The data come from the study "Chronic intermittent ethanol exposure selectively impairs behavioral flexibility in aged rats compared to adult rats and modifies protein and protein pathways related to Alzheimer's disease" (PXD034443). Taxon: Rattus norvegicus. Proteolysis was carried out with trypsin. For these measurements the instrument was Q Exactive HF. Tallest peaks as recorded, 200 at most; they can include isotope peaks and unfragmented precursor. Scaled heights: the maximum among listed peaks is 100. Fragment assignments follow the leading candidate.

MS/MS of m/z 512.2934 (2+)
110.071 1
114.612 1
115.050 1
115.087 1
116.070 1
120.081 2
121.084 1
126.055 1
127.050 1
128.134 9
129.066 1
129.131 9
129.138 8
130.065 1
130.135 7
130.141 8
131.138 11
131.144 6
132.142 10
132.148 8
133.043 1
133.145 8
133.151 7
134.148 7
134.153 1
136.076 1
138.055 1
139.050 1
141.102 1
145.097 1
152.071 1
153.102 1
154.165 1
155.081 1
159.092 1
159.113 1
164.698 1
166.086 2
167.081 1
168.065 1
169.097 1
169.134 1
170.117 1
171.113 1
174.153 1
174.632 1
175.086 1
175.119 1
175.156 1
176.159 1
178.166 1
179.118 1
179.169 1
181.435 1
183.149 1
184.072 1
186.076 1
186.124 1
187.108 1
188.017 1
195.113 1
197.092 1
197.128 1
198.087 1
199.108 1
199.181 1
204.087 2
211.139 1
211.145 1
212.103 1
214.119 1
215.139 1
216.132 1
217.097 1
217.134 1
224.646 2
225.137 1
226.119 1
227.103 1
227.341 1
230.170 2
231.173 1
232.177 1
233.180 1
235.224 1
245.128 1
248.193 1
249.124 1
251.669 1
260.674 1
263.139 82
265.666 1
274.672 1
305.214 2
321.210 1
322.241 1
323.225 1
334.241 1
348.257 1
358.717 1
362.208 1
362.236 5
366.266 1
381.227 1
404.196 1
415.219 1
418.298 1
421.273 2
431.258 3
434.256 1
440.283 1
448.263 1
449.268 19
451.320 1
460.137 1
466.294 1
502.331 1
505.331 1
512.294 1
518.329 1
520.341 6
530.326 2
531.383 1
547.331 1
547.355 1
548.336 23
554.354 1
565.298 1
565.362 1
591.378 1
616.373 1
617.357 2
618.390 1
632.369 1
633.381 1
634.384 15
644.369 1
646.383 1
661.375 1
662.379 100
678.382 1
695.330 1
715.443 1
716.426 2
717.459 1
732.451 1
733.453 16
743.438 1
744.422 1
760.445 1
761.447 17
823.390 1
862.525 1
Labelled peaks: 166.086 is y1, 263.139 is y2, 362.208 is y3, 362.236 is b1, 449.268 is b2, 548.336 is b3, 662.379 is b4, 761.447 is b5, 245.128 is y2-H2O, 431.258 is b2-H2O, 530.326 is b3-H2O, 644.369 is b4-H2O, 743.438 is b5-H2O, 744.422 is b5-NH3, 334.241 is a1, 421.273 is a2, 520.341 is a3, 634.384 is a4, 733.453 is a5, 512.294 is precursor++, 159.113 is int(SV-CO), 169.097 is int(SV-H2O), 169.134 is int(VP-CO), 186.124 is int(VN-CO), 187.108 is int(SV), 197.128 is int(VP), 214.119 is int(VN), 120.081 is Imm-F, 305.214 is whole tag, 128.134 is reporter, 129.131 is reporter, 129.138 is reporter, 130.135 is reporter, 130.141 is reporter, 131.138 is reporter, 131.144 is reporter, 132.142 is reporter, 132.148 is reporter, 133.145 is reporter, 133.151 is reporter, 134.148 is reporter, 134.153 is reporter, 121.084 is Imm-F M+1
Match: (tmtpro)-GSVNVPF
Confidence in the match: 0.99
Modifications: a TMTpro tag on the N-terminus; Theoretical neutral mass: 1022.5721 Da; Precursor mass error: +0.1 ppm; Cleavages seen: 6 of 6; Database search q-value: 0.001; Precursor neutral mass: 1022.572 Da; Peptide ends: one end was not made by the enzyme